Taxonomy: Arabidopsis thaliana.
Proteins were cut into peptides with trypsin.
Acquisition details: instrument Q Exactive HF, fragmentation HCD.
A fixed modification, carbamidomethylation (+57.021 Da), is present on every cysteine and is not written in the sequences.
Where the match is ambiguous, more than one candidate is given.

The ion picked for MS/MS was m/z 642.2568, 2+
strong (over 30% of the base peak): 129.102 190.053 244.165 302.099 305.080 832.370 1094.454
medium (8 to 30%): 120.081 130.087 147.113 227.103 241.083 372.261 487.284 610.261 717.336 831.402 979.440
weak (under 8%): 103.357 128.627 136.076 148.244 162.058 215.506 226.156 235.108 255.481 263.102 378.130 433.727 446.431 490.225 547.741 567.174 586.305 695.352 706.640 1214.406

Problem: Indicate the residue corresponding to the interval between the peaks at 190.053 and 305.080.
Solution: The residue matching the gap of 115.027 is aspartate (D), residue mass 115.027.

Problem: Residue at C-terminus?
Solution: K, that is, lysine.

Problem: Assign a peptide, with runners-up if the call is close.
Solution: [+42.0106]-M[+15.9949]DFDDDDKPK
Confidence: firm

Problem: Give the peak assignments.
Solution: b1 190.05, y9 1094.45, y2 244.17, b2 305.08, y1-H2O 129.10, y7 832.37, p-CH4SO^2 610.26, y6 717.34, y8 979.44, y3 372.26, y1 147.11, y4 487.28, imm(F) 120.08, y1-NH3 130.09, b2-CH4SO 241.08, y8^2 490.23, a1 162.06, int. DF 263.10, int. DFD 378.13, int. DF-CO 235.11, y2-H2O 226.16, y9^2 547.74, b4 567.17

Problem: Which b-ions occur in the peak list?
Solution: b1, b2 and b4.